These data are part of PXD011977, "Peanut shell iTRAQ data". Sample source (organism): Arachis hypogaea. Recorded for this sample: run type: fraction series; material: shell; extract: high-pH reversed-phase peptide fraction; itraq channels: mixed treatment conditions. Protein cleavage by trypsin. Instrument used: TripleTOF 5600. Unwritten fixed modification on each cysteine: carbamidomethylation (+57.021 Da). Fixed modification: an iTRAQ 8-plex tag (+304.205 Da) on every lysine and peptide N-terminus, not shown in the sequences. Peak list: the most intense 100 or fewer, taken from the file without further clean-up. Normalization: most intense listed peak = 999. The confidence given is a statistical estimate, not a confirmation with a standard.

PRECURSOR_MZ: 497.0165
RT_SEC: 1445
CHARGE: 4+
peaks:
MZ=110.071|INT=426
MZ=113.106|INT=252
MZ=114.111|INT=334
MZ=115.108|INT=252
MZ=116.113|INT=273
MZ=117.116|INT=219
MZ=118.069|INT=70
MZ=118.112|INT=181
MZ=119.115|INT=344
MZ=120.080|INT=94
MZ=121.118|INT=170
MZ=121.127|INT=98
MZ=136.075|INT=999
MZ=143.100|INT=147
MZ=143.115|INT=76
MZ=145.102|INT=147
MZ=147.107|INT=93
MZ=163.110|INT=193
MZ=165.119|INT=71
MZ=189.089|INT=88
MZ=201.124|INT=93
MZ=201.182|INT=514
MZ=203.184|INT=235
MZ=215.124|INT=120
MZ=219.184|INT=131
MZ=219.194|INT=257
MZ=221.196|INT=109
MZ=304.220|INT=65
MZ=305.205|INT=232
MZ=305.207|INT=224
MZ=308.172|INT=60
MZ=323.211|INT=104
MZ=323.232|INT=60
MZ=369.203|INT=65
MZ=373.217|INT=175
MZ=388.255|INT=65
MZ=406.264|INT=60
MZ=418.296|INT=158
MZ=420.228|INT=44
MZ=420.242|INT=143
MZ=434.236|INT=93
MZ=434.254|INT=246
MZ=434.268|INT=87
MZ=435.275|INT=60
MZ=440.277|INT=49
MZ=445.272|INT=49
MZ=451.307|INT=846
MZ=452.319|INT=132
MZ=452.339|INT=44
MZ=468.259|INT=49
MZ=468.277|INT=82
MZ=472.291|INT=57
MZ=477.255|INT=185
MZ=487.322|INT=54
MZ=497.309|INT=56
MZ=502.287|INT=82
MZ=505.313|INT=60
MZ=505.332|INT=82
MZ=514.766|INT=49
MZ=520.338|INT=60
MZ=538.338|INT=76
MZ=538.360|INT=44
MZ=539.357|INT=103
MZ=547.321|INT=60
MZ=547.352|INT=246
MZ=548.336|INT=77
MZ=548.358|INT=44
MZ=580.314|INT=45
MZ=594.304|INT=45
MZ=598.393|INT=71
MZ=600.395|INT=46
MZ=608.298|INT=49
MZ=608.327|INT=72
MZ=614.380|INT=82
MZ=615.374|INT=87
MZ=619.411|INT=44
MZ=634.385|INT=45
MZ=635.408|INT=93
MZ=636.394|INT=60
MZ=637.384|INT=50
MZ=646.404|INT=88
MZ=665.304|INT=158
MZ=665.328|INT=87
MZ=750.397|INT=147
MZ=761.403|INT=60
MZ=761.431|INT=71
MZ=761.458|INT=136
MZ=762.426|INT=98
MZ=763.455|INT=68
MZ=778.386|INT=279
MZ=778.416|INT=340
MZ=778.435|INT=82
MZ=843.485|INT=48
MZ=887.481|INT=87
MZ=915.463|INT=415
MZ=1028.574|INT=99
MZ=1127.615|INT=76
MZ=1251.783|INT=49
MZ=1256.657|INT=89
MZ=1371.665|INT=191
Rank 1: DGMGLHLVEDYK
Posterior probability: 99%
Calculated monoisotopic mass: 1984.0549 Da
Precursor mass error: -9.1 ppm
Observed mass: 1984.037 Da
Ions assigned: 451.307 is y1 | 614.380 is y2 | 420.242 is b1 | 477.255 is b2 | 608.298 is b3 | 665.328 is b4 | 778.416 is b5 | 915.463 is b6 | 1028.574 is b7 | 514.766 is b7^2+ | 1127.615 is b8 | 1256.657 is b9 | 1371.665 is b10 | 580.314 is a3 | 887.481 is a6 | 308.172 is int(GLH) | 110.071 is immonium H | 136.075 is immonium Y | 305.207 is cleaved tag | 113.106 is reporter ion | 114.111 is reporter ion | 115.108 is reporter ion | 116.113 is reporter ion | 117.116 is reporter ion | 118.112 is reporter ion | 119.115 is reporter ion | 121.118 is reporter ion | 452.319 is y1 M+1